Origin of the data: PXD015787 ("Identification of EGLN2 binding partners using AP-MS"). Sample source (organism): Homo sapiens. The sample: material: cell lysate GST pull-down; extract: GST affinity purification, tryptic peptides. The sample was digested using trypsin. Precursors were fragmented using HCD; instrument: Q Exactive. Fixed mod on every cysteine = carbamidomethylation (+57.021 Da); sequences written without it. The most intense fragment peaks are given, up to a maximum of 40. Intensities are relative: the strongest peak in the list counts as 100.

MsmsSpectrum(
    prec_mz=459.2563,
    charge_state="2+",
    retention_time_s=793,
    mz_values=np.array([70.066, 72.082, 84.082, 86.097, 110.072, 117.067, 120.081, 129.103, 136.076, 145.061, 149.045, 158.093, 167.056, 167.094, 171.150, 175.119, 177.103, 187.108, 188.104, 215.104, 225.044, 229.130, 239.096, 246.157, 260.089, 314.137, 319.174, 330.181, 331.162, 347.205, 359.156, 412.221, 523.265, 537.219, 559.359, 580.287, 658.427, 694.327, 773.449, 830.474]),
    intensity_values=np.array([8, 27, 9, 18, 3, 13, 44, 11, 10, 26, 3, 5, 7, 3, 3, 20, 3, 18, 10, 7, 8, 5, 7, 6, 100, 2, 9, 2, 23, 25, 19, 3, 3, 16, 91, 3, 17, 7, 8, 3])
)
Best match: SGDVVLTAR
Probability correct: 99%
Could also be: -
PTMs: none | Chemical formula: C38H68N12O14 | Share of listed intensity explained: 72%
Matched peaks: 72.082 [imm V]; 86.097 [imm L/I]; 117.067 [a2]; 145.061 [b2]; 158.093 [y1-17]; 175.119 [y1]; 187.108 [int DV-28]; 215.104 [int DV]; 229.130 [y2-17]; 246.157 [y2]; 260.089 [b3]; 330.181 [y3-17]; 331.162 [a4]; 347.205 [y3]; 359.156 [b4]; 559.359 [y5]; 658.427 [y6]; 773.449 [y7]; 830.474 [y8]